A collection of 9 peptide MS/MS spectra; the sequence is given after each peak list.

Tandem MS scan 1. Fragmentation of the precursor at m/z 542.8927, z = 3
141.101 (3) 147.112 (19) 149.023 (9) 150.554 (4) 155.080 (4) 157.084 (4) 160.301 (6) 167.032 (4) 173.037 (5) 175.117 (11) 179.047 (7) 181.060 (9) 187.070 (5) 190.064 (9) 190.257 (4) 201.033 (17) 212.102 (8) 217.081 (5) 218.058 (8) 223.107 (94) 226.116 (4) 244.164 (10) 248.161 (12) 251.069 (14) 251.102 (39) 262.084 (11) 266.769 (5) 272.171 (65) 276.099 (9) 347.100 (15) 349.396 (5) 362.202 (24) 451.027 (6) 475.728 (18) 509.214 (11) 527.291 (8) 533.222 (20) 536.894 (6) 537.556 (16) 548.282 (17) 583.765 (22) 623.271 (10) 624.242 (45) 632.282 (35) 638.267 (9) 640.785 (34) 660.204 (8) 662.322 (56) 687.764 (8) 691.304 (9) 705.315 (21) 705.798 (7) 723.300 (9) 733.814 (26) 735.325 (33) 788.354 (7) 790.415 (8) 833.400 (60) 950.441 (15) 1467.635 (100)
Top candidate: C(cam)GENSEC(cam)KNWNTK
Probability: 99%
Elemental formula: C64H99N21O25S2; Monoisotopic mass: 1625.6562 Da; Precursor error: +0.0 ppm; Protein match: Protein kinase C-binding protein NELL1 (NELL1, Q92832); Location: 401-413; Observed mass: 1625.656 Da; Residues whose order the peaks leave open: S5-E6
Marked peaks:
- 147.11: y1
- 248.16: y2
- 362.20: y3
- 548.28: y4
- 662.32: y5
- 790.42: y6
- 950.44: y7
- 475.73: y7²⁺
- 583.77: y9²⁺
- 640.79: y10²⁺
- 705.32: y11²⁺
- 733.81: y12²⁺
- 218.06: b2
- 347.10: b3
- 190.06: a2
- 536.89: parent-H2O³⁺

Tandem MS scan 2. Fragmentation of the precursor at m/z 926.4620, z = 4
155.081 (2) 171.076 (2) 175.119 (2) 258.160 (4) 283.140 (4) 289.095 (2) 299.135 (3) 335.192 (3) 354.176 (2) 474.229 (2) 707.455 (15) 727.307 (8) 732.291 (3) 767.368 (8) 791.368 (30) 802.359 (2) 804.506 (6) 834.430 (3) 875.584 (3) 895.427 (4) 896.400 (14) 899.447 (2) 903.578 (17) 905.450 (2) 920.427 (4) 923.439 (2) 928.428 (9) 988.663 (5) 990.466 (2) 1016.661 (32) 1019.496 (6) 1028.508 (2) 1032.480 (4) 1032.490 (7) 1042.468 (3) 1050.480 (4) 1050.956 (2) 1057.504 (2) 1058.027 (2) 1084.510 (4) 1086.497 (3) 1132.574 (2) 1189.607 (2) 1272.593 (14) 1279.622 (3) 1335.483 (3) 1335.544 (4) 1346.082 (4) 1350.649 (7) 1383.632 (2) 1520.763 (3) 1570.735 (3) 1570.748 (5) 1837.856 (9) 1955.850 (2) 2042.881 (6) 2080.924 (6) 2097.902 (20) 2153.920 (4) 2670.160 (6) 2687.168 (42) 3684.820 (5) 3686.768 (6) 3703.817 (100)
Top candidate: RPGIIVAPVLPGAYQQSHSQGYGYMHQTSVSSMR
Probability: 90%
Elemental formula: C162H252N48O48S2; Monoisotopic mass: 3701.8195 Da; Precursor error: -0.2 ppm; Protein match: Isoform 2 of Nebulette (NEBL, O76041-2); Location: 171-204; Observed mass: 3701.819 Da; Residues whose order the peaks leave open: R1-A7, P11-Q16, H18-Q20, G21-M25, T28-M33
Marked peaks:
- 175.12: y1
- 767.37: y7
- 895.43: y8
- 1032.49: y9
- 802.36: y14²⁺
- 1955.85: y17
- 2042.88: y18
- 2687.17: y24
- 896.40: y24³⁺
- 707.46: b7
- 804.51: b8
- 903.58: b9
- 1016.66: b10
- 2153.92: y19-NH3
- 2670.16: y24-NH3
- 875.58: a9
- 988.66: a10

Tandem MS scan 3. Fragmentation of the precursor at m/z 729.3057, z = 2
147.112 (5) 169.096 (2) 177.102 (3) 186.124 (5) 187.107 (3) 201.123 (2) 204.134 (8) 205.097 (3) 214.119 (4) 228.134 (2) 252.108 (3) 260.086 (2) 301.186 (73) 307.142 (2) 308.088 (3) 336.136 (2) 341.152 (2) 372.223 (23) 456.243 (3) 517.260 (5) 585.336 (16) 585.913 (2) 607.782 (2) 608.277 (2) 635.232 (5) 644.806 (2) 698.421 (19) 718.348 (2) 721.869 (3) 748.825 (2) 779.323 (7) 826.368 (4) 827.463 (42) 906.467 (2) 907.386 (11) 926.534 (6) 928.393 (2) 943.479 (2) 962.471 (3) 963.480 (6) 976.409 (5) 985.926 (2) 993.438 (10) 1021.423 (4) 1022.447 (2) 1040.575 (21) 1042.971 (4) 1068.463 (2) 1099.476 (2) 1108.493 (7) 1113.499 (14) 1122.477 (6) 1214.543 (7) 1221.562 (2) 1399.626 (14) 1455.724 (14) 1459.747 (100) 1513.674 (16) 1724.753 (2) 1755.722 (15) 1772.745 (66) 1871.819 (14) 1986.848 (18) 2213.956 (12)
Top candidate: GFMTNGADIDEC(cam)K
Probability: 90%
Elemental formula: C59H92N16O23S2; Monoisotopic mass: 1456.5963 Da; Precursor error: +0.4 ppm; Protein match: Fibrillin-1 (FBN1, P35555); Location: 2395-2407; Observed mass: 1456.597 Da; Residues whose order the peaks leave open: G1-F2, N5-A7, D8-I9, D10-E11
Marked peaks:
- 147.11: y1
- 307.14: y2
- 779.32: y6
- 1021.42: y9
- 1122.48: y10
- 205.10: b2
- 336.14: b3
- 907.39: b9
- 177.10: a2

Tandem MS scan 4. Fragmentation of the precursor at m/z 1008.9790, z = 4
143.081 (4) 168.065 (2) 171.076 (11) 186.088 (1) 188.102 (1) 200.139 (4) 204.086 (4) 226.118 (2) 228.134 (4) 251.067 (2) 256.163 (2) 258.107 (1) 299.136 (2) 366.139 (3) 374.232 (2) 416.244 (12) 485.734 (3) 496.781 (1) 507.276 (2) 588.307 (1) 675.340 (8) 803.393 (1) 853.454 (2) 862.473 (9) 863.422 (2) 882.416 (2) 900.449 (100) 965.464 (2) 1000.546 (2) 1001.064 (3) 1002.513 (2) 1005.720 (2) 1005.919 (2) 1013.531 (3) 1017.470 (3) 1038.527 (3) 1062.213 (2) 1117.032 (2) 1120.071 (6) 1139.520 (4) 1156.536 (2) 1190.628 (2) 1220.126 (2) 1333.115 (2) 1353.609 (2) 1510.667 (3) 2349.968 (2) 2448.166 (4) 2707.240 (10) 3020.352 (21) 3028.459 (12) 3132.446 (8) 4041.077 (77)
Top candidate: NLEEEENLGKGEYQESLRSLEEEGQELPQSADVQR
Probability: 90%
Elemental formula: C167H266N48O68; Monoisotopic mass: 4031.8832 Da; Precursor error: +0.9 ppm; Protein match: Nestin (NES, P48681); Location: 916-950; Observed mass: 4031.887 Da; Residues whose order the peaks leave open: N1-L2, E3-K10, G11-E21, G24-E26, A31-R35
Marked peaks:
- 588.31: y5
- 675.34: y6
- 803.39: y7
- 900.45: y8
- 1013.53: y9
- 507.28: y9²⁺
- 228.13: b2
- 1156.54: b10
- 2448.17: b21
- 1353.61: b23²⁺
- 3020.35: b26
- 1510.67: b26²⁺
- 1139.52: b10-NH3
- 200.14: a2
- 186.09: int(GQ)
- 226.12: int(PQ)
- 258.11: int(QE)

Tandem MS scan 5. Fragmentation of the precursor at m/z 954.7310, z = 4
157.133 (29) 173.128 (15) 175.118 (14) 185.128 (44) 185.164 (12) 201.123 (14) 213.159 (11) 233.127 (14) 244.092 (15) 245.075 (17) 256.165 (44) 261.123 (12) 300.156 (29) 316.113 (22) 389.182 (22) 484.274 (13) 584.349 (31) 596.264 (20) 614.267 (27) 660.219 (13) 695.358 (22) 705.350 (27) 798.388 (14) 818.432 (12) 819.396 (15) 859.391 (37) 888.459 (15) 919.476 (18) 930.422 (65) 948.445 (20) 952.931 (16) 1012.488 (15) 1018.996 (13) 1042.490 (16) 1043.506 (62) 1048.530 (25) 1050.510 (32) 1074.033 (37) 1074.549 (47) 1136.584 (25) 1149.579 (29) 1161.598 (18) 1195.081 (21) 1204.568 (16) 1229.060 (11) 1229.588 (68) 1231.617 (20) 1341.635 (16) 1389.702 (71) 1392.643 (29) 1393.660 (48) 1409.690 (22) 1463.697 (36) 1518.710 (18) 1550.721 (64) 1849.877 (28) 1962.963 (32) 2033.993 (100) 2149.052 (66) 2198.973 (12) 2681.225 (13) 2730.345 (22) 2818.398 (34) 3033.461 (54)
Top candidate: ALALDEAVSQSTQITEFHDKIEPMLETLENLSSR
Probability: 90%
Elemental formula: C164H267N43O59S; Monoisotopic mass: 3814.8935 Da; Precursor error: +0.4 ppm; Protein match: Microtubule-actin cross-linking factor 1, isoforms 6/7 (MACF1, O94854); Location: 2007-2040; Observed mass: 3814.895 Da; Residues whose order the peaks leave open: A1-L2, L4-D5, E6-V8, S9-Q10, S11-I14, T15-I21, P23-M24, E29-S33
Marked peaks:
- 175.12: y1
- 705.35: y6
- 818.43: y7
- 919.48: y8
- 1048.53: y9
- 1161.60: y10
- 1389.70: y12
- 695.36: y12²⁺
- 1195.08: y20²⁺
- 2818.40: y24
- 1409.69: y24²⁺
- 3033.46: y26
- 185.13: b2
- 256.17: b3
- 484.27: b5
- 1149.58: b21²⁺
- 157.13: a2
- 300.16: int(ALD)
- 316.11: int(DEA)

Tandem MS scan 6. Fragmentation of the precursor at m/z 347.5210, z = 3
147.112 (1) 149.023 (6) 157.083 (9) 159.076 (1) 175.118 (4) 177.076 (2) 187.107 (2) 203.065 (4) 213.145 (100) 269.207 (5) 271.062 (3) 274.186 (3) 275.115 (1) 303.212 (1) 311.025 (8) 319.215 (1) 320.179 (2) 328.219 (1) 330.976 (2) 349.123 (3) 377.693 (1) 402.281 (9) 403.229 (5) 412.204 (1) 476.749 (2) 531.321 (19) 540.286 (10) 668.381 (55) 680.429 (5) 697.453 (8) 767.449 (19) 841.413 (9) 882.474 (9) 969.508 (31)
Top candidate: ASDVHEVRK
Probability: 99%
Elemental formula: C43H73N15O15; Monoisotopic mass: 1039.5411 Da; Precursor error: +0.1 ppm; Protein match: Pyruvate kinase PKM (PKM, P14618); Location: 248-256; Observed mass: 1039.541 Da; Residues whose order the peaks leave open: none
Marked peaks:
- 147.11: y1
- 303.21: y2
- 402.28: y3
- 531.32: y4
- 668.38: y5
- 767.45: y6
- 882.47: y7
- 969.51: y8
- 159.08: b2
- 476.75: y8-NH3²⁺
- 203.07: int(SD)

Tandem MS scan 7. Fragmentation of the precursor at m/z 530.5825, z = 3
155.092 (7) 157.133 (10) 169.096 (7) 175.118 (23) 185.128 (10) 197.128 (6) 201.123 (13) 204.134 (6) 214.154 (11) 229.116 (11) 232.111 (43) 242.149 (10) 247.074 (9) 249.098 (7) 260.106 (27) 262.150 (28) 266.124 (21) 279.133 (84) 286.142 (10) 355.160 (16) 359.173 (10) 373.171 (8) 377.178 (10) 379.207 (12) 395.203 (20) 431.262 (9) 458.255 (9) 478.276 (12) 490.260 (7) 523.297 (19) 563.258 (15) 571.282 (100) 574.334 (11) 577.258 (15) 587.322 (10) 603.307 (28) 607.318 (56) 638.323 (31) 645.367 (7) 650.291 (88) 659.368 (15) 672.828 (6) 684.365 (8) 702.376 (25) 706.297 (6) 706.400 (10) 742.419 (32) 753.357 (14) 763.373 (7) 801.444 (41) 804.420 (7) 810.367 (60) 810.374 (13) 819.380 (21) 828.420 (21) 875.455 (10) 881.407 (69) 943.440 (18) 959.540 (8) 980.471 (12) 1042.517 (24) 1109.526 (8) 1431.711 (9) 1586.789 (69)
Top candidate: LQNNENNISC(cam)VER
Probability: 90%
Elemental formula: C62H104N22O25S; Monoisotopic mass: 1588.7264 Da; Precursor error: -0.4 ppm; Observed mass: 1588.726 Da; Residues whose order the peaks leave open: L1-Q2, N3-N7, C10-E12
Marked peaks:
- 175.12: y1
- 563.26: y4
- 650.29: y5
- 763.37: y6
- 242.15: b2
- 214.15: a2

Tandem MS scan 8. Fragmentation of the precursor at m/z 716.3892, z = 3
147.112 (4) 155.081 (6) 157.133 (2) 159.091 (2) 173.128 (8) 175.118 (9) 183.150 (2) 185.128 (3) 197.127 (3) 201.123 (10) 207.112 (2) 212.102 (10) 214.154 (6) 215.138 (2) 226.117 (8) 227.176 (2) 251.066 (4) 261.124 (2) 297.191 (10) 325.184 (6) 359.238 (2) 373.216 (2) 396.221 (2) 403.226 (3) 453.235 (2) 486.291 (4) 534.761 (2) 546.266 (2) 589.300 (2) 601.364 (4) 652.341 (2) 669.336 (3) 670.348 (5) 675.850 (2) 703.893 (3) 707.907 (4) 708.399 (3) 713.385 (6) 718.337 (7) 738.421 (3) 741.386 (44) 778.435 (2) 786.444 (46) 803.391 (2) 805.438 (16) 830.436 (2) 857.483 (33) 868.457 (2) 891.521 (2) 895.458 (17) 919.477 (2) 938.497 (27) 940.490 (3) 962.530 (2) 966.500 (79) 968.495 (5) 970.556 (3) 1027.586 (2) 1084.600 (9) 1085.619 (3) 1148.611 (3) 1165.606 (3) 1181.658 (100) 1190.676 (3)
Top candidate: ERLEAAAPGAPGGLAGQLEALR
Probability: 99%
Elemental formula: C92H155N29O30; Monoisotopic mass: 2146.1495 Da; Precursor error: -1.7 ppm; Protein match: Exocyst complex component 3-like protein 2 (EXOC3L2, Q2M3D2); Location: 299-320; Observed mass: 2146.146 Da; Residues whose order the peaks leave open: E1-A6, P8-G9, G16-Q17, A20-L21
Marked peaks:
- 175.12: y1
- 359.24: y3
- 601.36: y5
- 786.44: y7
- 857.48: y8
- 970.56: y9
- 1027.59: y10
- 1084.60: y11
- 1181.66: y12
- 703.89: y15²⁺
- 670.35: b6
- 741.39: b7
- 895.46: b9
- 966.50: b10
- 589.30: b13²⁺
- 830.44: b18²⁺
- 652.34: b6-H2O
- 938.50: a10
- 155.08: int(PG)
- 157.13: int(LA-CO)
- 185.13: int(LA)
- 212.10: int(PGG)
- 226.12: int(APG)
- 325.18: int(PGGL)
- 396.22: int(PGGLA)

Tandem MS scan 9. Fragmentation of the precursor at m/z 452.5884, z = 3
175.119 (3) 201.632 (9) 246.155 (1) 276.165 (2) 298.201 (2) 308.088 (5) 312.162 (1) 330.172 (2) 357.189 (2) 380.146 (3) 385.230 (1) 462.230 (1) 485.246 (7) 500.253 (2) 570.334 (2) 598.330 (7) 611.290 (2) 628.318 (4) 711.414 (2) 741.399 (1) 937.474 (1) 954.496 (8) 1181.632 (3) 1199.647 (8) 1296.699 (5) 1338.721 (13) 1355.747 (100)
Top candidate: RAEQLLQDARR
Probability: 99%
Elemental formula: C55H98N22O18; Monoisotopic mass: 1354.7429 Da; Precursor error: +0.3 ppm; Protein match: Laminin subunit beta-2 (LAMB2, P55268); Location: 1582-1592; Observed mass: 1354.743 Da; Residues whose order the peaks leave open: A2-E3, Q7-D8, A9-R10
Marked peaks:
- 175.12: y1
- 201.63: y3²⁺
- 1199.65: y10
- 357.19: b3
- 485.25: b4
- 598.33: b5
- 711.41: b6
- 954.50: b8
- 1181.63: b10
- 385.23: y3-NH3
- 500.25: y4-NH3
- 628.32: y5-NH3
- 741.40: y6-NH3
- 937.47: b8-NH3
- 570.33: a5
- 1355.75: parent

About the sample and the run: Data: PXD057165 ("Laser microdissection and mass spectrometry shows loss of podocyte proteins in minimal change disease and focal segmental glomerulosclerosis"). The biological source of the sample is Homo sapiens. The protein sample was treated with trypsin for digestion. Measurements were performed with Q Exactive as the instrument.